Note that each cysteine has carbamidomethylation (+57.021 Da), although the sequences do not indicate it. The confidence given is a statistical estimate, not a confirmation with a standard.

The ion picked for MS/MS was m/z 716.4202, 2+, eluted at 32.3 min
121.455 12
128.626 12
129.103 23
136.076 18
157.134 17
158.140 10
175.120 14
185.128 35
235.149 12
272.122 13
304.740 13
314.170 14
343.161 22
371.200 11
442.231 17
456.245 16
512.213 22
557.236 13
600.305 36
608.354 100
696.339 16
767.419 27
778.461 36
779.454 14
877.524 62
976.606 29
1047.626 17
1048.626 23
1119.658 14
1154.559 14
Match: IAEAAVVGIPHNIK (prob. 99%)
PTMs: none | Chemical formula: C65H110N18O18 | Intensity explained: 56% | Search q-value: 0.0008 | Measured neutral mass: 1430.826 Da | Residues the ladder does not order: I1-A2, G8-I9, P10-K14
Interpreted peaks: y5 608.35, y7 778.46, y8 877.52, y9 976.61, y10 1047.63, b2 185.13, b3 314.17, b5 456.25, y1-H2O 129.10, a2 157.13, int(AEA) 272.12, int(AEAA) 343.16

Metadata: The digest was prepared with trypsin. Note that the data were acquired on LTQ Orbitrap Elite with HCD fragmentation.